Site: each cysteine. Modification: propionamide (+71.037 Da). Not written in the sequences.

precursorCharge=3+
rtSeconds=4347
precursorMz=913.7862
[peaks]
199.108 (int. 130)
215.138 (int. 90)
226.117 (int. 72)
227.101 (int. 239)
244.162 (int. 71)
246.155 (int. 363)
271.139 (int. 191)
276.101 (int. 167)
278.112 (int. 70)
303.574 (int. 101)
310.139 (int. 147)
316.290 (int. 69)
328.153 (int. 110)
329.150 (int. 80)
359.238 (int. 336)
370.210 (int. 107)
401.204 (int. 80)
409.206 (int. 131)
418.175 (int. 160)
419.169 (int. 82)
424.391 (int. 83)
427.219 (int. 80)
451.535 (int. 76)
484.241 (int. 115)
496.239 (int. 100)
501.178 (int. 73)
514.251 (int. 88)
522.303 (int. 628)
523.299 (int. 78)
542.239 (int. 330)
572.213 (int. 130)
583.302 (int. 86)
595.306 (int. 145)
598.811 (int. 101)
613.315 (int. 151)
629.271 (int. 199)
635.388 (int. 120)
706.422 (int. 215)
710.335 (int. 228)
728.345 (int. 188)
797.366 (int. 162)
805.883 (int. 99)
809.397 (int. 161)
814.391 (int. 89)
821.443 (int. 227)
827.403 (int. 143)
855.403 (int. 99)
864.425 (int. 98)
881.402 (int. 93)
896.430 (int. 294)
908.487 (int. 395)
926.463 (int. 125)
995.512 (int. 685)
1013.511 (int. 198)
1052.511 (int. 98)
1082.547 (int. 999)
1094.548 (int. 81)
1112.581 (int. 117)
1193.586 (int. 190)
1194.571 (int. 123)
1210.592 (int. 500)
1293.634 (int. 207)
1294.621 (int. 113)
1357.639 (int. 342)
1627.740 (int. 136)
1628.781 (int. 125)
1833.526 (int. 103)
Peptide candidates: {"VSPETVDSVVVGNVM(ox)QSSSDAIYLAR": "very high"}
Mods: oxidation on M15
Molecular formula: C116H191N31O43S
Precursor error: -2.4 ppm
Matched intensity: 69%
Backbone bonds with an ion: 16 of 25
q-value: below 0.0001
From protein: 3-ketoacyl-CoA thiolase, mitochondrial (ACAA2, Q3T0R7)
Protein's organism: Bos taurus
Observed mass: 2738.337 Da
Order taken from the database: V1-T5, S8-V10, G12-V14, A25-R26
Peak identities: 1082.547 (y10) | 995.512 (y9) | 522.303 (y4) | 1210.592 (y11) | 908.487 (y8) | 246.155 (y2) | 1357.639 (y12) | 359.238 (y3) | 896.430 (b9-H2O) | 227.101 (int. PE) | 710.335 (b7-H2O) | 821.443 (y7) | 706.422 (y6) | 1293.634 (y12-CH4SO) | 1013.511 (b10) | 271.139 (int. VGN) | 1193.586 (y11-NH3) | 728.345 (b7) | 276.101 (int. M(ox)Q) | 797.366 (b8-H2O) | 418.175 (int. GNVM(ox)) | 613.315 (b6) | 595.306 (b6-H2O) | 199.108 (int. PE-CO) | 635.388 (y5) | 1112.581 (b11) | 370.210 (int. VVGN) | 496.239 (b5-H2O) | 805.883 (y15-NH3++) | 855.403 (y16-NH3++) | 814.391 (y15++) | 514.251 (b5) | 427.219 (int. PETV) | 401.204 (int. VDSV)

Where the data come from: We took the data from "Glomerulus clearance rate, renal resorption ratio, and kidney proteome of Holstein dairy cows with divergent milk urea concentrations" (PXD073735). The sample analysed here came from Bos taurus. Conditions of this sample: strain: German Holstein; material: kidney cortex and medulla; medium: total mixed ration, 15% crude protein. Proteolysis was carried out with trypsin. The instrument in this experiment was Q Exactive HF.